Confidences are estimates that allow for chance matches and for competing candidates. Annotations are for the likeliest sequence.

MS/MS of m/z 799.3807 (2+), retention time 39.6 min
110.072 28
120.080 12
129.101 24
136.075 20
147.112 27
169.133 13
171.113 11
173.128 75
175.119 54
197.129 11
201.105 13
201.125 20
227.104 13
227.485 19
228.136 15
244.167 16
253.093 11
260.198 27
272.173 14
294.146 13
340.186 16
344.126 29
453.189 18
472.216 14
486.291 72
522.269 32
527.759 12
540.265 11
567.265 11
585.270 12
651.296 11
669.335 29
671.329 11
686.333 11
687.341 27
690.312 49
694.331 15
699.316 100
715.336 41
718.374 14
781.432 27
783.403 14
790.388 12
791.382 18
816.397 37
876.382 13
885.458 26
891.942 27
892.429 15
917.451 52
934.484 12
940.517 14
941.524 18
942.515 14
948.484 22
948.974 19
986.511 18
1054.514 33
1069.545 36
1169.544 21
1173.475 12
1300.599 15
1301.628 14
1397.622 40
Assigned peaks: imm(H) = 110.072; imm(F) = 120.080; imm(Y) = 136.075; int VP-CO = 169.133; a2 = 173.128; y1 = 175.119; int VP = 197.129; b2 = 201.125; int DH = 253.093; int PMD = 344.126; y4 = 522.269; y8 2+ = 527.759; y9 2+ = 585.270; y5 = 669.335; y11-H2O 2+ = 690.312; y11 2+ = 699.316; y6 = 816.397; y7 = 917.451; y8 = 1054.514; y9 = 1169.544; y10 = 1300.599; y11 = 1397.622
Best candidate: TVPMDHTFFPSYR
Confidence: 99%
Mods: none
Precursor mass error: +4.6 ppm
Cleavages seen: 9 of 12
From protein: Xanthine dehydrogenase/oxidase (XDH, P80457)
Neutral mass: 1596.747 Da
Stretches of unproven order: T1-V2, P10-Y12

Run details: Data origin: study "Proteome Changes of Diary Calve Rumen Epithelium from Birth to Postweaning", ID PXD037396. In terms of species, the sample is from Bos taurus. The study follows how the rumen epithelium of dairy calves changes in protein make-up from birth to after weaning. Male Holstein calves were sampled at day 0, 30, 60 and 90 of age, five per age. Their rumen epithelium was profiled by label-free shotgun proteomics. The sample: strain: Holstein; material: rumen epithelium. Protein digestion was performed with trypsin. Instrument: Q Exactive HF (fragmentation by HCD).